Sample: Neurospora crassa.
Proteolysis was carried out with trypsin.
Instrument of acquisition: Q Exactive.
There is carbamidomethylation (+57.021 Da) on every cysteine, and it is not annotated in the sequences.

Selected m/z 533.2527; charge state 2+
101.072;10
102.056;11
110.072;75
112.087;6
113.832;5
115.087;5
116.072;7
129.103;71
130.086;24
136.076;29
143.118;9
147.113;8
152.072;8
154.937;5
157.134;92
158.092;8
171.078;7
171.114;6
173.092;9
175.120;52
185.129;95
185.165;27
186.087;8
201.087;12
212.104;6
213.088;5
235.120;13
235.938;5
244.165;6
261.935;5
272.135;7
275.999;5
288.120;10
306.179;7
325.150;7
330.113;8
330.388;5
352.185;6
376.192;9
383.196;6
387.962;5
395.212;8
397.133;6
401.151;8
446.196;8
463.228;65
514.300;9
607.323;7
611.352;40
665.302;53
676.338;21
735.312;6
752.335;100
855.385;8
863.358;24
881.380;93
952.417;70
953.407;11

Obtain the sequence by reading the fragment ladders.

The neutral mass is 1064.491 Da for the 2+ precursor at m/z 533.2527.

With water plus a proton (19.018) as the starting point, the y ladder from the C-terminus reads:
y1 175.120: +156.102 = R
y3 376.192: +201.072 = tentatively N + S, order unknown
y4 463.228: +87.036 = S
y6 665.302: +202.074 = tentatively A + M, or D + S, order unknown
y7 752.335: +87.033 = S
y8 881.380: +129.045 = E
y9 952.417: +71.037 = A
From the last y ion to the intact peptide (MH+): 113.08 = L/I

What the steps support is LAES{202.074}S{201.072}R; they leave the rest open. Mass does not tell L from I, so L stands for either.

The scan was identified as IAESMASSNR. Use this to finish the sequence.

Gap 202.074 -> MA (202.078)
Gap 201.072 -> SN (201.075)
Whole peptide: calculated 1064.492 Da, measured 1064.491.

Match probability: 0.99
Marked peaks: 752.335 y7, 185.129 b2, 881.380 y8, 157.134 a2, 952.417 y9, 463.228 y4, 665.302 y6, 175.120 y1, 863.358 y8-H2O, 201.087 internal-AE, 102.056 immonium E, 288.120 internal-AES, 173.092 internal-AE-CO, 376.192 y3, 158.092 y1-NH3, 446.196 y4-NH3, 272.135 y2-NH3, 383.196 b4-H2O, 735.312 y7-NH3, 112.087 immonium R-NH3